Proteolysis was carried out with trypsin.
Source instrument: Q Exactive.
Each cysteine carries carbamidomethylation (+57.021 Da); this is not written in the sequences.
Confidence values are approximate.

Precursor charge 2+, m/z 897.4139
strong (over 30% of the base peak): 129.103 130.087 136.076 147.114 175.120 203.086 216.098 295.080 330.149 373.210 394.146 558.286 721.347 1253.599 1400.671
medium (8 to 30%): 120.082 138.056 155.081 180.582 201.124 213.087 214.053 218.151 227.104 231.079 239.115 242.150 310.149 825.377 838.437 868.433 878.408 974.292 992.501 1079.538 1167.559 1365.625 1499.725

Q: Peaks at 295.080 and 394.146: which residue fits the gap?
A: Difference 99.066, in line with valine (V) (residue mass 99.068).

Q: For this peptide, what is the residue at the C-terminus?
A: K = lysine.

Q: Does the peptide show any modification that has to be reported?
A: Yes - oxidation on M1 and oxidation on M2.

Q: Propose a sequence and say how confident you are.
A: M[+15.9949]M[+15.9949]VFSSSATVYGQPEK
Certainty: very high
Alternatives: none found

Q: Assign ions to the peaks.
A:
* 120.082 = imm F
* 129.103 = y_1-H2O
* 130.087 = y_1-NH3
* 136.076 = imm Y
* 147.114 = y_1
* 201.124 = int TV
* 227.104 = int PE
* 231.079 = b_2-CH4SO
* 295.080 = b_2
* 330.149 = b_3-CH4SO
* 373.210 = y_3
* 394.146 = b_3
* 558.286 = y_5
* 721.347 = y_6
* 992.501 = y_9
* 1079.538 = y_10
* 1253.599 = y_12
* 1400.671 = y_13
* 1499.725 = y_14

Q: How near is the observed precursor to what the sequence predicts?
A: Calculated m/z 897.4079 implies an error of +6.7 ppm.